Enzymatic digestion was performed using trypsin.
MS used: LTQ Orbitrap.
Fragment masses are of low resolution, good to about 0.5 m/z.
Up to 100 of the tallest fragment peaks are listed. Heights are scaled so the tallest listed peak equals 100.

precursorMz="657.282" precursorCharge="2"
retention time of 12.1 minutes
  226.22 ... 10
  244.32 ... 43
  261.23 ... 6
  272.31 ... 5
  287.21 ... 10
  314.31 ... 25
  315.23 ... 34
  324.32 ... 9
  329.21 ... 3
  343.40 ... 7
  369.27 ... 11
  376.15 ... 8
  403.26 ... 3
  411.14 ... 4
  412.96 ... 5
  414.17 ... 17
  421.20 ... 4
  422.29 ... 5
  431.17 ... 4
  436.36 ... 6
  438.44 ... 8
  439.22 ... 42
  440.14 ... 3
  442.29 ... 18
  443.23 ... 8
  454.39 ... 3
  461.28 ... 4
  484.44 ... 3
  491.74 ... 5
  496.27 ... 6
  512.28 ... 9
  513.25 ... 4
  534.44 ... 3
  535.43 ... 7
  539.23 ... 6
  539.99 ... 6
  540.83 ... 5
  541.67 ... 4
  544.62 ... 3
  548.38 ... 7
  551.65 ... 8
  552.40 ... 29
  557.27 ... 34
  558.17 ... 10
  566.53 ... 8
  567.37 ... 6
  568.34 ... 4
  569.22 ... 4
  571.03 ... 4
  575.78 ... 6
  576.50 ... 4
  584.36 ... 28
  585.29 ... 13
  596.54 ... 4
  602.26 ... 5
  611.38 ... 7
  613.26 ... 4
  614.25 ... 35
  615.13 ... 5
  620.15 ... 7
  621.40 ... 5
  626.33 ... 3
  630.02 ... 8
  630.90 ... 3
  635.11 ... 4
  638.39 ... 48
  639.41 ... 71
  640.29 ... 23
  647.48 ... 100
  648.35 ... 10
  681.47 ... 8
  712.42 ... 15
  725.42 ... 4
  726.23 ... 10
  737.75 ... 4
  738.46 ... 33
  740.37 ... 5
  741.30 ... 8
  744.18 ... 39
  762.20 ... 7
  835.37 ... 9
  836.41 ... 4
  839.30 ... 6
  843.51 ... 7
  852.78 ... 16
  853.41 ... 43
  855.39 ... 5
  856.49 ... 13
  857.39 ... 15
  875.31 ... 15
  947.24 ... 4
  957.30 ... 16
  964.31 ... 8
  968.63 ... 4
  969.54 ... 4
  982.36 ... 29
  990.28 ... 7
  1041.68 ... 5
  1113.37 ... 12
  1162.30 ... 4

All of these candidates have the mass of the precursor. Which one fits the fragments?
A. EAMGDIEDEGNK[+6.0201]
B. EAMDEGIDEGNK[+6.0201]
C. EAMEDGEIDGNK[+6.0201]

Answer: C
The b and y ion matches total 7 for A, 11 for B and 16 for C.

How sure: 0.99
Annotation: b3-H2O (314.31), y3 (324.32), y4-H2O (421.20), y4-NH3 (422.29), y4 (439.22), y4 M+1 (440.14), b4 (461.28), y5 (552.40), y10^2+ (557.27), y6 (681.47), y7 (738.46), b7-H2O (744.18), b7 (762.20), y8-H2O (835.37), y8 (853.41), b8-H2O (857.39), b8 (875.31), y9 (982.36), b9 (990.28), y10 (1113.37)